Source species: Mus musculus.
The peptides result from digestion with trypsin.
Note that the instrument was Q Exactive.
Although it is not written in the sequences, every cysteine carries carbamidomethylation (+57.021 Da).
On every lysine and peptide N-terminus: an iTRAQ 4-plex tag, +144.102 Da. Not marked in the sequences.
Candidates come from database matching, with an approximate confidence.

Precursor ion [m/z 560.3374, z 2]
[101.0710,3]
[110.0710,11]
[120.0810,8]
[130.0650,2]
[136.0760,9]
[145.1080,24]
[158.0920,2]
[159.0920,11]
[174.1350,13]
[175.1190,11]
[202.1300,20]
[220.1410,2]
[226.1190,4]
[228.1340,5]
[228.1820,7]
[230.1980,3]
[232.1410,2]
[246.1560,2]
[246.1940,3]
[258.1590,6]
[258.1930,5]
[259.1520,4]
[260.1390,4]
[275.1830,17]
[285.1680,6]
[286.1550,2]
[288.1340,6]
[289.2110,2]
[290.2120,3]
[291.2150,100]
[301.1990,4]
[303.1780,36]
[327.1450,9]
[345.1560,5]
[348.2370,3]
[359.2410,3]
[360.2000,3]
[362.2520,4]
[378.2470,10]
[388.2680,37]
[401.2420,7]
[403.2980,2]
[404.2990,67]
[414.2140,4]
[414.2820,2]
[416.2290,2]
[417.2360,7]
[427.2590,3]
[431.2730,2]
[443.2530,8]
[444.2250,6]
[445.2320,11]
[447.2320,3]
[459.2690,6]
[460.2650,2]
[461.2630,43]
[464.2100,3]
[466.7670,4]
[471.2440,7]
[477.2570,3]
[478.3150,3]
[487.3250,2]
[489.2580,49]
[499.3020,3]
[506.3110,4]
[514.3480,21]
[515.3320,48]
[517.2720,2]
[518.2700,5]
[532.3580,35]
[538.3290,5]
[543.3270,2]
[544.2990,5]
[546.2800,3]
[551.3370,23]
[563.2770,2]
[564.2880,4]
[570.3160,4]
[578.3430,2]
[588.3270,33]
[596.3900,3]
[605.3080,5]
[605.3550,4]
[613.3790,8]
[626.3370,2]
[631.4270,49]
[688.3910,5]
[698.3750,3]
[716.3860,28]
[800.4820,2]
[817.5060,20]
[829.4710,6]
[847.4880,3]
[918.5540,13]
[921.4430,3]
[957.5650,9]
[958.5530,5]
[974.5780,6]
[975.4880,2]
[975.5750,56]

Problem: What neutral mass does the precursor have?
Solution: With 1.00728 as the proton mass, (m/z − 1.00728) × 2 = 1118.660 Da.

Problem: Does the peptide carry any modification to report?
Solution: Negative.

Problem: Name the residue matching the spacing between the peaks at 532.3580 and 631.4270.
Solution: The observed gap, 99.0690, agrees with the residue mass of valine (V), 99.0684.

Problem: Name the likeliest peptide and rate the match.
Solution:
  GTWVQLK	very likely

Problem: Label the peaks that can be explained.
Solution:
* 101.0710 = Q immonium
* 145.1080 = intact tag
* 159.0920 = W immonium
* 174.1350 = a(1)
* 202.1300 = b(1)
* 228.1340 = VQ internal
* 258.1590 = WV-CO internal
* 260.1390 = TW-CO internal
* 275.1830 = a(2)
* 285.1680 = b(2)-H2O
* 286.1550 = WV internal
* 288.1340 = TW internal
* 291.2150 = y(1)
* 303.1780 = b(2)
* 404.2990 = y(2)
* 414.2140 = WVQ internal
* 461.2630 = a(3)
* 471.2440 = b(3)-H2O
* 489.2580 = b(3)
* 514.3480 = y(3)-H2O
* 515.3320 = y(3)-NH3
* 532.3580 = y(3)
* 551.3370 = p-H2O 2+
* 570.3160 = b(4)-H2O
* 588.3270 = b(4)
* 631.4270 = y(4)
* 688.3910 = a(5)
* 698.3750 = b(5)-H2O
* 716.3860 = b(5)
* 800.4820 = y(5)-NH3
* 817.5060 = y(5)
* 829.4710 = b(6)
* 918.5540 = y(6)

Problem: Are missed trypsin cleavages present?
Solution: No missed cleavages.